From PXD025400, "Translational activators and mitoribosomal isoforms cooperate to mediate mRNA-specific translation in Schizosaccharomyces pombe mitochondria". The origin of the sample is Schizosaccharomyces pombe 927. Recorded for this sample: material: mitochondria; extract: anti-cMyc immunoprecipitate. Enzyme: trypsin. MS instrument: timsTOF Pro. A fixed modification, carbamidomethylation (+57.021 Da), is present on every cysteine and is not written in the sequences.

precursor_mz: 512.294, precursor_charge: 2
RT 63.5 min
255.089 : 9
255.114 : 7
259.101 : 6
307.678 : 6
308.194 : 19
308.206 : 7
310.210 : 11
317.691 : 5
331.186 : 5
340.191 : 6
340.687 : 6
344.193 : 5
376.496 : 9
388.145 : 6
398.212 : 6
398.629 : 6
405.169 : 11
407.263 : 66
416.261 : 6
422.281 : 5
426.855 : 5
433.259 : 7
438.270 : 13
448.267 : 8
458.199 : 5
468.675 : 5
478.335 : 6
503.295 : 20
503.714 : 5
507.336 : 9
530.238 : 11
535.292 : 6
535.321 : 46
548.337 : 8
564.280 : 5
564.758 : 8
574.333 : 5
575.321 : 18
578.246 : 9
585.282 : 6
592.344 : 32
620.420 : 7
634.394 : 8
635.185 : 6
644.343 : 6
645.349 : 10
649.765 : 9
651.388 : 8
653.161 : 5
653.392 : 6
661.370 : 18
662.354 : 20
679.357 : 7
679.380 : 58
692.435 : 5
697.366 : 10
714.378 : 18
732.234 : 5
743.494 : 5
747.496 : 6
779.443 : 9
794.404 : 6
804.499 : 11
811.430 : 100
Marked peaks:
- 259.101: y3-H2O
- 308.194: int(IPP)
- 310.210: b3
- 388.145: y4-NH3
- 405.169: y4
- 407.263: b4
- 438.270: int(PIVQ)
- 503.295: prec-H2O²⁺
- 535.321: int(PPIVQ)
- 592.344: int(PPIVQG)
- 714.378: y7
- 794.404: y8-NH3
- 804.499: b8
- 811.430: y8
Best hit: VIPPIVQGSN
P(correct): 99%
Mods: none
Formula: C46H78N12O14
Monoisotopic mass: 1022.5760 Da
Intensity explained: 46%
Cleavages seen: 5 of 9
Source protein: Chitobiosyldiphosphodolichol beta-mannosyltransferase (alg1, O13933)
Residues: 415-424
Stretches of unproven order: V1-I2, I5-V6, Q7-G8, S9-N10